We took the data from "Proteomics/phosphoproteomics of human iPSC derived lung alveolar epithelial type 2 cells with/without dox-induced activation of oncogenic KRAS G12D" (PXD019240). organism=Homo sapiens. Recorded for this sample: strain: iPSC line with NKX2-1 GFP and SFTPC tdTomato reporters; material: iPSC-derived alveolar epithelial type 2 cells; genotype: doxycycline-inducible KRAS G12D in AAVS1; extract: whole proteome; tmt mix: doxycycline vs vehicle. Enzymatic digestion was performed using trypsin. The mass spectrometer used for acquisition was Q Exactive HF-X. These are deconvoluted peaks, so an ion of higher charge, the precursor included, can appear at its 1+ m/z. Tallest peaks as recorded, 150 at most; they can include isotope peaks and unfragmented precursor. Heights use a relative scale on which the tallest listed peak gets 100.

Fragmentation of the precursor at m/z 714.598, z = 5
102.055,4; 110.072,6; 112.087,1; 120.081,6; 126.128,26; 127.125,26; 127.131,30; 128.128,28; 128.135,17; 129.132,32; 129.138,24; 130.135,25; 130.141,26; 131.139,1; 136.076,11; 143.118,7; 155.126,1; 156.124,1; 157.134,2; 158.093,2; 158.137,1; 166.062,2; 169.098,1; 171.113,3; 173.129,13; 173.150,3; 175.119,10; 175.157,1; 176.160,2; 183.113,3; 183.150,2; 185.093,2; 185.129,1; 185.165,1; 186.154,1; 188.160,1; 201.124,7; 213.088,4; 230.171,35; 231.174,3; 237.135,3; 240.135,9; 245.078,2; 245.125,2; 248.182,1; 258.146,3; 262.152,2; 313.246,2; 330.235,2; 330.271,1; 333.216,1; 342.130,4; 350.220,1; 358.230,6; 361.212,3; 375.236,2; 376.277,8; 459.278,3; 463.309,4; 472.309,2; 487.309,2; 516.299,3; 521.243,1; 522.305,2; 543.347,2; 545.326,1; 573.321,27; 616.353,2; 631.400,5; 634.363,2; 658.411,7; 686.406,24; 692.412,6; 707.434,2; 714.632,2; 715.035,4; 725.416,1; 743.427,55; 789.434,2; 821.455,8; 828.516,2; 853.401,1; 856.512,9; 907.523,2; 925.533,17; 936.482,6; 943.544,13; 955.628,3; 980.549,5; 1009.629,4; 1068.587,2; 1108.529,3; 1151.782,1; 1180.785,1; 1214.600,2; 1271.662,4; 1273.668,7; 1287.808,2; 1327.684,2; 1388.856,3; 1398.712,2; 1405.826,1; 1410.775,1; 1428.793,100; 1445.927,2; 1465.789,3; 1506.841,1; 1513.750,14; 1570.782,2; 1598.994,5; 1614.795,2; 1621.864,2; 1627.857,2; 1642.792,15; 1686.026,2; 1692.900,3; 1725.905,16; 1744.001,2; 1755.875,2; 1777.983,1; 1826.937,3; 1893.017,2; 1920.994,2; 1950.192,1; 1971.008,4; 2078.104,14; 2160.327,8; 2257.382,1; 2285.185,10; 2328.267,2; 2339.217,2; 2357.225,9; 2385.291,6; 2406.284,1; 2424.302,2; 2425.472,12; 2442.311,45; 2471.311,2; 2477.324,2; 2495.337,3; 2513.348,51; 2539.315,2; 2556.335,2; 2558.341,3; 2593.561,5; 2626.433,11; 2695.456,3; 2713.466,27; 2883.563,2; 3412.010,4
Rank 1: (+229.16)-QTGGLGISIAGGK(+229.16)GSTPYK(+229.16)GDDEGIFISR, very high, 99%
Formula: C149[13C]12H261N38[15N]3O49
Calculated monoisotopic mass: 3567.9505 Da
Intensity explained: 67%
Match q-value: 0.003
Protein: Protein scribble homolog (SCRIB, Q14160)
Residues: 734-762
Species: Homo sapiens
Observed mass: 3567.954 Da
Stretches of unproven order: G14-T16, P17-Y18, G20-D21, G24-I25
Peak assignments:
m/z 102.055: E immonium
m/z 112.087: R-NH3 immonium
m/z 120.081: F immonium
m/z 126.128: reporter ion
m/z 127.125: reporter ion
m/z 127.131: reporter ion
m/z 128.128: reporter ion
m/z 128.135: reporter ion
m/z 129.132: reporter ion
m/z 129.138: reporter ion
m/z 130.135: reporter ion
m/z 130.141: reporter ion
m/z 131.139: reporter ion
m/z 136.076: Y immonium
m/z 143.118: internal GL-CO
m/z 157.134: internal IA-CO
m/z 158.093: y(1)-NH3+
m/z 171.113: internal GL
m/z 173.129: internal IS-CO
m/z 175.119: y(1)+
m/z 183.113: internal IS-H2O
m/z 185.129: internal IA
m/z 201.124: internal IS
m/z 230.171: intact tag
m/z 231.174: intact tag isotope
m/z 240.135: internal GIS-H2O
m/z 245.078: internal DE
m/z 245.125: y(2)-NH3+
m/z 258.146: internal GIS
m/z 262.152: y(2)+
m/z 330.235: a(1)+
m/z 358.230: b(1)+
m/z 375.236: y(3)+
m/z 459.278: b(2)+
m/z 472.309: internal GGK(+229.16)
m/z 516.299: b(3)+
m/z 522.305: y(4)+
m/z 543.347: internal AGGK(+229.16)
m/z 545.326: a(4)+
m/z 573.321: b(4)+
m/z 658.411: a(5)+
m/z 686.406: b(5)+
m/z 692.412: y(6)+
m/z 725.416: b(6)-H2O+
m/z 743.427: b(6)+
m/z 821.455: y(7)+
m/z 828.516: a(7)+
m/z 856.512: b(7)+
m/z 925.533: b(8)-H2O+
m/z 936.482: y(8)+
m/z 943.544: b(8)+
m/z 1108.529: y(10)+
m/z 1465.789: y(11)+
m/z 1725.905: y(13)+
m/z 1971.008: y(16)+
m/z 2328.267: y(17)+
m/z 2385.291: y(18)+
m/z 2424.302: y(19)-H2O+
m/z 2442.311: y(19)+
m/z 2495.337: y(20)-H2O+
m/z 2513.348: y(20)+
m/z 2626.433: y(21)+
m/z 2695.456: y(22)-H2O+
m/z 2713.466: y(22)+
m/z 2883.563: y(24)+